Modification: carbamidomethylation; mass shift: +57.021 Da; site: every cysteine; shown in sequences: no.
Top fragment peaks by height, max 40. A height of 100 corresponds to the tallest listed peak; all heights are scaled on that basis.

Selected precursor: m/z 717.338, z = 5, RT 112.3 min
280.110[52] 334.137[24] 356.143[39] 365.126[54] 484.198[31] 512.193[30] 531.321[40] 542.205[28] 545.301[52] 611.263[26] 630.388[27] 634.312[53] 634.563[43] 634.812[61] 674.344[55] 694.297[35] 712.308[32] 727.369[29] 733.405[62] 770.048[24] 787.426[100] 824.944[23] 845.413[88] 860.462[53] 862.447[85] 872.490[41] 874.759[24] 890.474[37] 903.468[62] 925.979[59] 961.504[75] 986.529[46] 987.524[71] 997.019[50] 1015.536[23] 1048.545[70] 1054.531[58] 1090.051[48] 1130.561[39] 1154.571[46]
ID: CFGFVTYSSPEEADAAMAARPHTVDGNAVEVKR
ID confidence: near certain
Cleavages seen: 17 of 32
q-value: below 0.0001
From protein: Heteroous nuclear ribonucleoprotein A0 (HNRNPA0, A0A671YDI5)
Residues: 48-80
Neutral mass: 3581.654 Da
Marked peaks: 280.110 -> a2 | 356.143 -> internal PEE | 365.126 -> b3 | 484.198 -> a4 | 512.193 -> b4 | 531.321 -> y4 | 542.205 -> internal PEEAD | 611.263 -> b5 | 630.388 -> y5 | 694.297 -> b6-H2O | 712.308 -> b6 | 770.048 -> y22^3 | 824.944 -> y15^2 | 845.413 -> y24^3 | 860.462 -> y16^2 | 872.490 -> y8 | 925.979 -> y17^2 | 961.504 -> y18^2 | 987.524 -> y9 | 997.019 -> y19^2 | 1054.531 -> y20^2 | 1090.051 -> y21^2 | 1154.571 -> y22^2

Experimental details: The specimen is from Sparus aurata. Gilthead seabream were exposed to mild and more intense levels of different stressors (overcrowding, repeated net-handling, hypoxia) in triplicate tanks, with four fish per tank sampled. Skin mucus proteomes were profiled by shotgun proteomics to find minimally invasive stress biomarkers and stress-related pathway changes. Sample details: material: skin mucus; treatment: repeated net-handling. Protein cleavage by trypsin. Instrument: Q Exactive.